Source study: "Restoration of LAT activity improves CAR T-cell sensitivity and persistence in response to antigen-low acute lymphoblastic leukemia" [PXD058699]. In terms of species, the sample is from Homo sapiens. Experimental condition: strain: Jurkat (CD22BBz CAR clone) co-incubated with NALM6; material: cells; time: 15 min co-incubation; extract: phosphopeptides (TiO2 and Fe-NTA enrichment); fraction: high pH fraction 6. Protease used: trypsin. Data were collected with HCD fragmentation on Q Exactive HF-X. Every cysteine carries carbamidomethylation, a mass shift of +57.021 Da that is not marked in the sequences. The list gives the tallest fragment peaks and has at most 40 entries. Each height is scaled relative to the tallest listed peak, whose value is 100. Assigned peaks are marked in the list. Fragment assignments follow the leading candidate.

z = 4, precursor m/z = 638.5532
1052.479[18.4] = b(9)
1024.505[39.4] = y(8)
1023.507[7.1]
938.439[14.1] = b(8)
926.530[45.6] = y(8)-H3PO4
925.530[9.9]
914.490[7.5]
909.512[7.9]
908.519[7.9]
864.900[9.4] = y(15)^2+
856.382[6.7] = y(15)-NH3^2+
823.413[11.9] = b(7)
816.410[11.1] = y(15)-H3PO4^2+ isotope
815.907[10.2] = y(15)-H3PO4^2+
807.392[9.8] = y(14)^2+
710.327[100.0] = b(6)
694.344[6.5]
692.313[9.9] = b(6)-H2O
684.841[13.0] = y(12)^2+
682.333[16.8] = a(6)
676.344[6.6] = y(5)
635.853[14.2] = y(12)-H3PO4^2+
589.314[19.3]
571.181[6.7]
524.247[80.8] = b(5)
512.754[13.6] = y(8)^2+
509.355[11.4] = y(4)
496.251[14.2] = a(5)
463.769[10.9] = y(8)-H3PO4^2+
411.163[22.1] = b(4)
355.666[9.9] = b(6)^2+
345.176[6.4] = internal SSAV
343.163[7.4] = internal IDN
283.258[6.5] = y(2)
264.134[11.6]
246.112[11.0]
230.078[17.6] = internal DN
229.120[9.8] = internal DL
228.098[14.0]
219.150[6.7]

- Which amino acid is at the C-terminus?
  Lysine (K).

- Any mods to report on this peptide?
  Yes (phosphorylation on S18, a SILAC label on K21 and a SILAC label on K22).

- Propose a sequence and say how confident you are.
  HGTDLWIDNMSSAVPNHS[+79.9663]PEK[+4.0251]K[+4.0251] (secure)